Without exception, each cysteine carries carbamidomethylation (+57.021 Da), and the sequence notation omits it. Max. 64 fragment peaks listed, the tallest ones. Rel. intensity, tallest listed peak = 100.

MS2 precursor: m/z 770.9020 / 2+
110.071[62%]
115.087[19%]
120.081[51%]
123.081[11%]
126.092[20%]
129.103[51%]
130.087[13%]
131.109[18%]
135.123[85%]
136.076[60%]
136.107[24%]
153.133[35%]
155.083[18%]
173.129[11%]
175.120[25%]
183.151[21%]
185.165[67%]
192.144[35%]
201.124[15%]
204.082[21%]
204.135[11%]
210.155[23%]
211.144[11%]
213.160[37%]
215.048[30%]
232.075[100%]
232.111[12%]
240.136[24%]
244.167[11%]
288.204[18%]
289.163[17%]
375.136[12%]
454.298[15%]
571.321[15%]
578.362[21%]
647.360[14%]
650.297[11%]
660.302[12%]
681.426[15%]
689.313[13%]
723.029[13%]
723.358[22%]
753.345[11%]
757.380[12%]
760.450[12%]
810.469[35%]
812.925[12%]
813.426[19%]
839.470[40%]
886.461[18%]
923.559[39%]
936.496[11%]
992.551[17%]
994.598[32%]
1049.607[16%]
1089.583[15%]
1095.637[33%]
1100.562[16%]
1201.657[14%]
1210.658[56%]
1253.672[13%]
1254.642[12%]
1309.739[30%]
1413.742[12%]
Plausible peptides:
1. ACVDTALENLSTLK[Label:13C(6)], 99%
Chemical formula: C58[13C]6H111N17O24S; Theoretical neutral mass: 1539.7910 Da; Taxon: Mus musculus; Neutral mass: 1539.789 Da
Peaks accounted for:
110.071[62%] ?
115.087[19%] ?
120.081[51%] ?
123.081[11%] ?
126.092[20%] ?
129.103[51%] ?
130.087[13%] ?
131.109[18%] ?
135.123[85%] y(1)-H2O
136.076[60%] ?
136.107[24%] y(1)-NH3
153.133[35%] y(1)
155.083[18%] ?
173.129[11%] ?
175.120[25%] ?
183.151[21%] ?
185.165[67%] ?
192.144[35%] ?
201.124[15%] ?
204.082[21%] a(2)
204.135[11%] ?
210.155[23%] ?
211.144[11%] ?
213.160[37%] ?
215.048[30%] ?
232.075[100%] b(2)
232.111[12%] ?
240.136[24%] ?
244.167[11%] ?
288.204[18%] ?
289.163[17%] ?
375.136[12%] internal-CVD
454.298[15%] y(4)
571.321[15%] ?
578.362[21%] ?
647.360[14%] ?
650.297[11%] ?
660.302[12%] ?
681.426[15%] y(6)
689.313[13%] ?
723.029[13%] ?
723.358[22%] ?
753.345[11%] ?
757.380[12%] ?
760.450[12%] ?
810.469[35%] y(7)
812.925[12%] ?
813.426[19%] ?
839.470[40%] ?
886.461[18%] ?
923.559[39%] y(8)
936.496[11%] ?
992.551[17%] ?
994.598[32%] y(9)
1049.607[16%] ?
1089.583[15%] ?
1095.637[33%] y(10)
1100.562[16%] ?
1201.657[14%] ?
1210.658[56%] y(11)
1253.672[13%] ?
1254.642[12%] ?
1309.739[30%] y(12)
1413.742[12%] ?

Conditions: The sample was sourced from Mus musculus. Conditions of this sample: material: liver; genotype: Acsf3 knockdown (sh-Acsf3); time: 21 hour; extract: anti-malonyl-lysine antibody enrichment; spike-in: heavy SILAC liver reference mix. Protease for the digest: trypsin. Instrument = Orbitrap Exploris 480; fragmentation = HCD.